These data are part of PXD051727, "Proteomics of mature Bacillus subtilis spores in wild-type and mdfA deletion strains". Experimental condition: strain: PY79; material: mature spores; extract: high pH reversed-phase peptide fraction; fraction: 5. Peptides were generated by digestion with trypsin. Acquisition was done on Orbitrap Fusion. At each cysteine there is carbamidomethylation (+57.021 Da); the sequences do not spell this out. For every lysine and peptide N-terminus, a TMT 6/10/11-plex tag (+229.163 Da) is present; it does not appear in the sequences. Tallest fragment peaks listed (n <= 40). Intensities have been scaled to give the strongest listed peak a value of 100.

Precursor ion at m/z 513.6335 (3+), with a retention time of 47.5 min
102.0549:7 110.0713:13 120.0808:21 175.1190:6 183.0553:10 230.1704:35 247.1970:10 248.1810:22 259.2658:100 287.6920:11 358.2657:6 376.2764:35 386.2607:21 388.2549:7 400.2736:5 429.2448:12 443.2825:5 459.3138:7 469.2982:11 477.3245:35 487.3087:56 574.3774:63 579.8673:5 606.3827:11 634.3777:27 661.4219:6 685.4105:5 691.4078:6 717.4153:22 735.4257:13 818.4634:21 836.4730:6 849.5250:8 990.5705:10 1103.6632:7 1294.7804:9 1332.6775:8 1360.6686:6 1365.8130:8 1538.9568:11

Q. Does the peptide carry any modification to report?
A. Nope.

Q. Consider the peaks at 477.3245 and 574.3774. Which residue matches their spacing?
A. The gap equals 97.0529 and corresponds to proline (P), which has a residue mass of 97.0528.

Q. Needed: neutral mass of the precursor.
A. M = (m/z − 1.00728) × 3 = 1537.879 Da.

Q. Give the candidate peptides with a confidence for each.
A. GVTFTTEPTK - 0.99

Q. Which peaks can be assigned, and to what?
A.
mz,ion
102.0549,E immonium
120.0808,F immonium
230.1704,cleaved tag
287.6920,y3^2
358.2657,a2
376.2764,y1
386.2607,b2
459.3138,a3
469.2982,b3-H2O
477.3245,y2
487.3087,b3
574.3774,y3
606.3827,a4
634.3777,b4
685.4105,y4-H2O
717.4153,b5-H2O
735.4257,b5
818.4634,b6-H2O
836.4730,b6

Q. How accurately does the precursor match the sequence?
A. The theoretical m/z is 513.6325, which gives an error of +1.9 ppm.

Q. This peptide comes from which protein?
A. Uncharacterized protein YurT (yurT, O32161), residues 96 to 105.

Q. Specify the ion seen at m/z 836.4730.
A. At m/z 836.4730 the ion is b6, which denotes the first 6 residues (GVTFTT), charge 1+.